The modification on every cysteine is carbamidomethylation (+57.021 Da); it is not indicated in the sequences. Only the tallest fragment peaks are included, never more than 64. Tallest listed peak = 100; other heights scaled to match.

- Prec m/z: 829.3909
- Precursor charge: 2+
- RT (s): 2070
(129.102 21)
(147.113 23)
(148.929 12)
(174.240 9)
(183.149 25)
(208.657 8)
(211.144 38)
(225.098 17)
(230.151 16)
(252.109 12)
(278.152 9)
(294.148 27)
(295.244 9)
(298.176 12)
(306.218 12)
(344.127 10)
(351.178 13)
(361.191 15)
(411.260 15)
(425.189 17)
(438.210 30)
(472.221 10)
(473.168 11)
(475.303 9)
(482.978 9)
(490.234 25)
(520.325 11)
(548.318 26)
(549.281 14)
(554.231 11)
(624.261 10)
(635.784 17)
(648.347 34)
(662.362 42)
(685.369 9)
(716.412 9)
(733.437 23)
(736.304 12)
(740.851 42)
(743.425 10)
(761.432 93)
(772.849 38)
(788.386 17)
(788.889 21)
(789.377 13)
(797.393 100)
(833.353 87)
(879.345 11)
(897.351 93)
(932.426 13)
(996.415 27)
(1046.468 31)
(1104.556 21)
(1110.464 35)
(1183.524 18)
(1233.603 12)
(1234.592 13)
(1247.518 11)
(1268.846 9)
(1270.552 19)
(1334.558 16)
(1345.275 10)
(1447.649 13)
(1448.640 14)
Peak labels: 147.113 (y1); 294.148 (y2); 425.189 (y3); 554.231 (y4); 897.351 (y7); 996.415 (y8); 1110.464 (y9); 1247.518 (y10); 624.261 (y10^2); 1334.558 (y11); 1447.649 (y12); 772.849 (y13^2); 211.144 (b2); 411.260 (b4); 548.318 (b5); 662.362 (b6); 761.432 (b7); 1104.556 (b10); 1233.603 (b11); 129.102 (y1-18); 230.151 (y2-64); 361.191 (y3-64); 490.234 (y4-64); 736.304 (y6-64); 833.353 (y7-64); 879.345 (y7-18); 932.426 (y8-64); 1046.468 (y9-64); 1183.524 (y10-64); 1270.552 (y11-64); 740.851 (y13-64^2); 306.218 (b3-18); 743.425 (b7-18); 183.149 (a2); 520.325 (a5); 733.437 (a7); 797.393 (precursor-64^2); 225.098 (int(SH)); 252.109 (int(HN)); 298.176 (int(PLS)); 344.127 (int(PMD)); 351.178 (int(HNV)); 438.210 (int(SHNV)); 473.168 (int(PMDE)); 549.281 (int(PLSHN)); 648.347 (int(PLSHNV)); 1448.640 (y12 13C)
Best candidate: LPLSHNVPMDEMM[+15.9949]K - moderate; LPLSHNVPMDEM[+15.9949]MK - very low
Same sequence; the site is what is uncertain.

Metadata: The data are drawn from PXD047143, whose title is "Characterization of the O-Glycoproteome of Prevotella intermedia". Origin (species): Prevotella intermedia ATCC 25611 = DSM 20706. Sample details: strain: ATCC 25611. The proteins underwent trypsin digestion. Run on Orbitrap Fusion Lumos.